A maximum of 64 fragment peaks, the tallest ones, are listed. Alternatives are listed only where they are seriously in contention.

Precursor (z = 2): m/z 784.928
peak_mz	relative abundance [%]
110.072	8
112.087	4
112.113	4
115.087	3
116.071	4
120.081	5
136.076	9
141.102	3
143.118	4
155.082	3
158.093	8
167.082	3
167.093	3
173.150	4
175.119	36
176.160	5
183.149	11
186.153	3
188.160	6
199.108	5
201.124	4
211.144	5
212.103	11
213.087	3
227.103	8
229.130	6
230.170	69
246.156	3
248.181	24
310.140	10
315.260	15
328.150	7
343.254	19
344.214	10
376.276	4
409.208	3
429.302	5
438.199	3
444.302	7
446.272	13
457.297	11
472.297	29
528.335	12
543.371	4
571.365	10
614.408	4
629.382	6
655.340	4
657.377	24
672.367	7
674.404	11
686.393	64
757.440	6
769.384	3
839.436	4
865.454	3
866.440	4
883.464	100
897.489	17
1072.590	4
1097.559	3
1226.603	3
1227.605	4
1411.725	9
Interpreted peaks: 175.12 -> y1 +R | 246.16 -> y2 +A | 446.27 -> y4 +TV | 672.37 -> y6 +PE | 883.46 -> y8 +PN | 1097.56 -> y10 +VD | 1226.60 -> y11 +E | 343.25 -> b1 +(tmt)-L | 472.30 -> b2 +E | 571.37 -> b3 +V | 686.39 -> b4 +D | 897.49 -> b6 +PN | 158.09 -> y1-NH3 | 229.13 -> y2-NH3 | 655.34 -> y6-NH3 | 769.38 -> y7-NH3 | 865.45 -> y8-H2O | 866.44 -> y8-NH3 | 315.26 -> a1 | 444.30 -> a2 | 543.37 -> a3 | 199.11 -> int(PE-CO) | 201.12 -> int(TV) | 212.10 -> int(PN) | 213.09 -> int(DP) | 227.10 -> int(PE) | 310.14 -> int(PET-H2O) | 328.15 -> int(PET) | 438.20 -> int(PNPE) | 112.09 -> imm R-NH3 | 230.17 -> cleaved tag | 1227.61 -> y11 M+1
Putative IDs:
* (tmt)-LEVDPNPETVAR (confidence 0.99)
PTMs: a TMT 6/10/11-plex tag on the N-terminus
Elemental formula: C65[13C]4H114N17[15N]O23
Bonds covered: 8 of 11
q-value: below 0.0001
Neutral mass: 1567.841 Da
Order taken from the database: P5-N6, P7-E8, T9-V10

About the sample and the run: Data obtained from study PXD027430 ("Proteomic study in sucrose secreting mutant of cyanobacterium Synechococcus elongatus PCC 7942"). The sample comes from Synechococcus elongatus PCC 7942 = FACHB-805. Recorded for this sample: strain: PCC 7942. Digestion was done with trypsin. Which instrument? Q Exactive HF.